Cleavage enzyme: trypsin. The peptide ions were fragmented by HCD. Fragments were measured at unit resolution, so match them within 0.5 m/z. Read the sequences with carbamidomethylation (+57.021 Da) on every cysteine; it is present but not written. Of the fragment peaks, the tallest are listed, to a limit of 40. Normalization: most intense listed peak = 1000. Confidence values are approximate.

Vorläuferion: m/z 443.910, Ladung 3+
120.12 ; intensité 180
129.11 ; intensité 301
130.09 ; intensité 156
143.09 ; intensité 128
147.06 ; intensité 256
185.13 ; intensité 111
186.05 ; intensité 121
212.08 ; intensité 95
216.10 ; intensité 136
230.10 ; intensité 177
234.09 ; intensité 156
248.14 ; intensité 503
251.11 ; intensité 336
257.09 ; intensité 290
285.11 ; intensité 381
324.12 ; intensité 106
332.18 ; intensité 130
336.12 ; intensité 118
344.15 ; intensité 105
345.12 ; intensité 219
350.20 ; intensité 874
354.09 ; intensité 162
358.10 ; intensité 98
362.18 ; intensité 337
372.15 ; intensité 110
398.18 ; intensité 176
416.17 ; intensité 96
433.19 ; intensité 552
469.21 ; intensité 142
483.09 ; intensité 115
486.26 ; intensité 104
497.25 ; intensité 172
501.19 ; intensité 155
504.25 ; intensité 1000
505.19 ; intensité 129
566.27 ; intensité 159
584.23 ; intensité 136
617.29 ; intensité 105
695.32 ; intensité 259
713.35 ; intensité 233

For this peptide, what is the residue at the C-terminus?
Lysine (K)

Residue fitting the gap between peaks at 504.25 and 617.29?
The peaks are 113.04 apart, matching leucine or isoleucine (L/I) with residue mass 113.08.

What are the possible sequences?
VLHFSEIAANTK - secure

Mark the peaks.
immonium F	120.12
y1-H2O	129.11
y1	147.06
a2	185.13
y2-H2O	230.10
y2	248.14
b3-H2O	332.18
y3-H2O	344.15
y3-NH3	345.12
b3	350.20
y3	362.18
y4-NH3	416.17
y4	433.19
y5-H2O	486.26
b4	497.25
y5	504.25
y5 13C	505.19
b5-H2O	566.27
b5	584.23
y6	617.29
b6-H2O	695.32
b6	713.35